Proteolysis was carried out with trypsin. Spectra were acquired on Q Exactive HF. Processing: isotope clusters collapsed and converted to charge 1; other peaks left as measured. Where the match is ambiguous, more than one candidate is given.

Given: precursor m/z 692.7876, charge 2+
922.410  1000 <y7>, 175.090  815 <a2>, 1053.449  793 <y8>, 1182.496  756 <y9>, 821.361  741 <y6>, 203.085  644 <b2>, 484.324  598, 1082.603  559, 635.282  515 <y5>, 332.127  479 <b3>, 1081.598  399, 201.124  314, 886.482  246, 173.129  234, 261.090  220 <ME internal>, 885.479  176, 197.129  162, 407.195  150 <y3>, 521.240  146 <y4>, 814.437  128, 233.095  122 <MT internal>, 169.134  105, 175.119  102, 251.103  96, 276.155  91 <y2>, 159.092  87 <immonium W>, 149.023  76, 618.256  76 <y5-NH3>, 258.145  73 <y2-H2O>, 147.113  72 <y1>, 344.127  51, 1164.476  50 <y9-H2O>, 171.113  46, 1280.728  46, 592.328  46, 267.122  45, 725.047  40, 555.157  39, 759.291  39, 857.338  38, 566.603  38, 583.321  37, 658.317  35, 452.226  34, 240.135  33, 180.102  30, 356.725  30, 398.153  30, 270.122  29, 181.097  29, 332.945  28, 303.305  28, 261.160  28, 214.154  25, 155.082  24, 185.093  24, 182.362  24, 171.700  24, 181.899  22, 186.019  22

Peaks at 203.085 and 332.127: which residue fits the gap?
Gap 129.042: glutamate (E), residue mass 129.043.

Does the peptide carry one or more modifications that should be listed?
Negative.

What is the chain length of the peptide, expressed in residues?
It contains 11 residues.

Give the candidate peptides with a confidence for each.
{"AMEMTWNNMEK": 0.99}

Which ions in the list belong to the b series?
b2 and b3.

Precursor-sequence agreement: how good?
The theoretical m/z is 692.7883, which gives an error of -1.1 ppm.

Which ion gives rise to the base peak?
At m/z 922.410: y7, corresponding to the last 7 residues (TWNNMEK), charge 1+.

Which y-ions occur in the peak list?
y1, y2, y3, y4, y5, y6, y7, y8 and y9.